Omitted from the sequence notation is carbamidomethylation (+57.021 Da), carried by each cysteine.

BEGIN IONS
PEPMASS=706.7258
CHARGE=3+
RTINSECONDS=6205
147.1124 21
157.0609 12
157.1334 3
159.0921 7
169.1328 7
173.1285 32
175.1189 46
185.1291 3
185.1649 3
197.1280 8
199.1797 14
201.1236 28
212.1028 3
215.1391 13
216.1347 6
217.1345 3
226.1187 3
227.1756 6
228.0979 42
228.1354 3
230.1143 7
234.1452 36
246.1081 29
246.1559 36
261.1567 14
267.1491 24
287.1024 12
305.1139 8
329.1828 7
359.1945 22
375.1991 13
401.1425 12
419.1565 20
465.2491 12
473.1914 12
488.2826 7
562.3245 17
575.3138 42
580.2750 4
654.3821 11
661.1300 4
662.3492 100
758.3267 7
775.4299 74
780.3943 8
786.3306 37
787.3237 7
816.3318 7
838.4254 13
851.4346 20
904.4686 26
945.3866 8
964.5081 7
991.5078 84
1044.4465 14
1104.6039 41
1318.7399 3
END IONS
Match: SSALLTVQTLLSELSSLEAR, probability 99%
Error: -1.1 ppm
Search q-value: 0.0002
Neutral mass: 2117.156 Da
Labelled peaks: y1 = 175.12, y2 = 246.16, y3 = 375.20, y4 = 488.28, y5 = 575.31, y6 = 662.35, y7 = 775.43, y8 = 904.47, y9 = 991.51, b3 = 246.11, b4 = 359.19, b2-H2O = 157.06, b3-H2O = 228.10, b7-H2O = 654.38, int AL-CO = 157.13, int TV-CO = 173.13, int AL = 185.13, int LT-H2O = 197.13, int LL-CO = 199.18, int TV = 201.12, int QT-H2O = 212.10, int LT = 215.14, int LL = 227.18, int VQ = 228.14, int QT = 230.11, int TVQ = 329.18

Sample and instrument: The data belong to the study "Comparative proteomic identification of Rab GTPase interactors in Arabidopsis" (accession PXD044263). Sampled organism(s): Arabidopsis thaliana. Sample details: strain: Col-0; material: roots; treatment: naphthyl acetic acid; dose: 5 µM; time: 3 days after treatment (17 days growth); medium: 0.3x Murashige and Skoog, 1% sucrose, liquid; extract: anti-GFP co-immunoprecipitation of crosslinked microsomes. Proteolysis was carried out with trypsin. The instrument in this experiment was Q Exactive.